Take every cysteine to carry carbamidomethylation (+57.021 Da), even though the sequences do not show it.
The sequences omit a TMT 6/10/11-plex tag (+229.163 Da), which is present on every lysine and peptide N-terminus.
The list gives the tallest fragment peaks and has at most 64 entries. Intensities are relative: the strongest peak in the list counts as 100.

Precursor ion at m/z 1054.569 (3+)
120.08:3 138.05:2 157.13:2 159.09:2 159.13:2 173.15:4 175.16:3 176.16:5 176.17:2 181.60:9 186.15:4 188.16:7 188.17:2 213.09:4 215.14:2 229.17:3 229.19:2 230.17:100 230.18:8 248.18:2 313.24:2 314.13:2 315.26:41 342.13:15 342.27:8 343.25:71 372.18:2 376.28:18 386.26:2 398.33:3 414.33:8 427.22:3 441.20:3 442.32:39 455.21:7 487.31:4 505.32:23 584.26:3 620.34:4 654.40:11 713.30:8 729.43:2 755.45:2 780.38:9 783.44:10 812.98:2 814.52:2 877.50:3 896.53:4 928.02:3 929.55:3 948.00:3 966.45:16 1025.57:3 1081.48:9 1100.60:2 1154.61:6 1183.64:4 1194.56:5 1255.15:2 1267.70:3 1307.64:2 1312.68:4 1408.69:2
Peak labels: 159.09 [imm W], 213.09 [int(PD)], 215.14 [int(TL)], 230.17 [tag ion], 315.26 [a(1)], 342.13 [int(PDE)], 343.25 [b(1)], 372.18 [int(EIE)], 376.28 [y(1)], 414.33 [a(2)], 441.20 [int(VPDE)], 442.32 [b(2)], 455.21 [int(PDEI)], 487.31 [y(2)-H2O], 505.32 [y(2)], 584.26 [int(PDEIE)], 620.34 [y(3)], 654.40 [b(4)], 713.30 [int(PDEIEE)], 729.43 [int(EEIK)], 755.45 [a(5)], 780.38 [y(4)], 783.44 [b(5)], 812.98 [b(10)++], 877.50 [b(11)++], 896.53 [b(6)], 928.02 [b(12)++], 948.00 [y(11)++], 966.45 [y(5)], 1025.57 [b(7)], 1081.48 [y(6)], 1154.61 [b(8)], 1194.56 [y(7)], 1267.70 [b(9)], 1307.64 [y(8)], 1408.69 [y(9)]
Leading candidate: IVPDEIEEIKETLIDWCDEK
Probability correct: 99%
Chemical formula: C133[13C]12H232N27[15N]3O45S
Calculated mass: 3160.6822 Da
Share of listed intensity explained: 82%
Protein: Gephyrin (Gphn, Q03555)
Position in protein: 58-77
Protein's organism: Rattus norvegicus
Order taken from the database: P3-D4

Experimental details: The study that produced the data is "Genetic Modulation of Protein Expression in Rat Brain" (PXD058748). Sample: Rattus norvegicus. Sample conditions: material: whole brain. The protease used was trypsin. Acquisition: HCD on Orbitrap Fusion.